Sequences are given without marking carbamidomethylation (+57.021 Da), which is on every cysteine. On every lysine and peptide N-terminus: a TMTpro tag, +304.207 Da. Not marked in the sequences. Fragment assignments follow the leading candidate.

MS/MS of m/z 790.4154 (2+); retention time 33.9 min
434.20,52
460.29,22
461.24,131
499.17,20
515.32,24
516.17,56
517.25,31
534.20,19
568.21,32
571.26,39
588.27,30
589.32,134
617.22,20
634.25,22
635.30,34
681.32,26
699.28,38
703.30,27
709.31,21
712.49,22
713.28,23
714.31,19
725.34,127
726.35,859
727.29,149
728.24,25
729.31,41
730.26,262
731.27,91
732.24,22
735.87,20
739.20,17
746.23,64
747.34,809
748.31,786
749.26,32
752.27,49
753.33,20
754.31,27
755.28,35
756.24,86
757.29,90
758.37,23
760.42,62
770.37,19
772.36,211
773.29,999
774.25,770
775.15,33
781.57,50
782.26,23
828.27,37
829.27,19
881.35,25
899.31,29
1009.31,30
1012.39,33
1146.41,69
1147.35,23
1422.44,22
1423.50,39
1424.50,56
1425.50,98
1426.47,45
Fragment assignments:
mz,ion
434.20,b1
568.21,y4
571.26,b2
699.28,b3
752.27,y6
753.33,y6 isotope
828.27,b4
829.27,b4 isotope
899.31,b5
1009.31,y8
1012.39,b6
1146.41,y9
1147.35,y9 isotope
Match: EHQEALHQQR, very likely, 90%
Modified residues: only the fixed ones
Chemical formula: C60[13C]7H107N21[15N]2O21
Calculated mass: 1578.8187 Da
Matched intensity: 7%
Backbone bonds with an ion: 6 of 9
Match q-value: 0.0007
From protein: Golgi integral membrane protein 4 (GOLIM4, O00461)
Protein positions: 429-438
Organism: Homo sapiens
Observed mass: 1578.816 Da
Order taken from the database: H7-R10

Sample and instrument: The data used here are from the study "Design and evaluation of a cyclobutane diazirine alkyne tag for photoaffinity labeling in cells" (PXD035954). This sample is of Homo sapiens origin. The enzyme used for digestion was trypsin. Measured on Orbitrap Fusion Lumos (CID). MS2 resolution: low (0.5 m/z tolerance).